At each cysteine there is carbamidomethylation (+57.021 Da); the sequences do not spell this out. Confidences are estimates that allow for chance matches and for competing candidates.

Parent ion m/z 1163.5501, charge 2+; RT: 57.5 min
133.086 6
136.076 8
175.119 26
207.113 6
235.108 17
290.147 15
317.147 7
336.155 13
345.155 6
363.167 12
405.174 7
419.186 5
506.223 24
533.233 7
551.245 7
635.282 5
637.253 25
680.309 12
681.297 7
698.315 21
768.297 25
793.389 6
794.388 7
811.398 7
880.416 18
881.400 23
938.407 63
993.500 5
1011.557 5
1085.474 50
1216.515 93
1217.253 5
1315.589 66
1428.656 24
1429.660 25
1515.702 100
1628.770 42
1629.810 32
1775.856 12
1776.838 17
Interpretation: AYTSQFISLVMFGLMMSEDR
Match probability: 0.99
Molecular formula: C103H160N24O31S3
Precursor error: +0.6 ppm
Matched intensity: 88%
Backbone bonds with an ion: 16 of 19
Organism: Homo sapiens
Fragment assignments: 136.076 is imm(Y), 175.119 is y1, 207.113 is a2, 235.108 is b2, 290.147 is y2, 317.147 is int(TSQ), 336.155 is b3, 345.155 is int(SQF-18), 363.167 is int(SQF), 405.174 is b4-18, 419.186 is y3, 506.223 is y4, 533.233 is b5-18, 551.245 is b5, 637.253 is y5, 680.309 is b6-18, 681.297 is b6-17, 698.315 is b6, 768.297 is y6, 793.389 is b7-18, 811.398 is b7, 880.416 is b8-18, 938.407 is y8, 993.500 is b9-18, 1085.474 is y9, 1216.515 is y10, 1315.589 is y11, 1428.656 is y12, 1429.660 is y12 iso1, 1515.702 is y13, 1628.770 is y14, 1775.856 is y15

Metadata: This one is from Homo sapiens. enzyme=trypsin. For these spectra the fragmentation method was HCD.